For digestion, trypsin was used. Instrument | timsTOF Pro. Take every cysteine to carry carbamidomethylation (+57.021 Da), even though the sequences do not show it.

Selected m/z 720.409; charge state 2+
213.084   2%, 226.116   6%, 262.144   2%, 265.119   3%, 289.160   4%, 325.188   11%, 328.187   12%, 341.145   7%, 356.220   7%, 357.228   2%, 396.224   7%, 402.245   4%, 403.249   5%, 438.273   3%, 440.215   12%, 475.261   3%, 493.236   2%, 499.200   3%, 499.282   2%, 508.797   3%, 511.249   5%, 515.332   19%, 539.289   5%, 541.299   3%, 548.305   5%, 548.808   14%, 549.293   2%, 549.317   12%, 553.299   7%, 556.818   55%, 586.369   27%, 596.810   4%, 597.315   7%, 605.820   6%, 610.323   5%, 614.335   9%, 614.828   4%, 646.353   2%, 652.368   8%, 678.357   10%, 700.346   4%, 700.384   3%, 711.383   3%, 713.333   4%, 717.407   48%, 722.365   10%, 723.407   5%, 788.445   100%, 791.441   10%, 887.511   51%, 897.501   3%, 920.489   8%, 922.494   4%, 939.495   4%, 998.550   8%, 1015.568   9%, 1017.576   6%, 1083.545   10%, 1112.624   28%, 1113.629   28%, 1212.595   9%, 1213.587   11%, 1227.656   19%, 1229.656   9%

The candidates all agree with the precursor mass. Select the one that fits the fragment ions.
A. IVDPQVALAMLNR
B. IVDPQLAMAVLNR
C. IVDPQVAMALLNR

Candidate C. In terms of matched b and y ions, the counts are 14 for A, 11 for B and 16 for C.

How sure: 99%
Assigned peaks: y2 = 289.16 | y3 = 402.25 | y4 = 515.33 | y5 = 586.37 | y6 = 717.41 | y7 = 788.45 | y8 = 887.51 | y9 = 1015.57 | y10 = 1112.62 | y10^2+ = 556.82 | y11 = 1227.66 | y11^2+ = 614.34 | b3 = 328.19 | b5 = 553.30 | b6 = 652.37 | b7 = 723.41 | y6-NH3 = 700.38 | y9-NH3 = 998.55 | y10-NH3^2+ = 548.31 | y11-NH3^2+ = 605.82 | internal PQV = 325.19 | internal DPQ = 341.15 | internal PQVA = 396.22 | internal VDPQ = 440.22 | y10 M+1 = 1113.63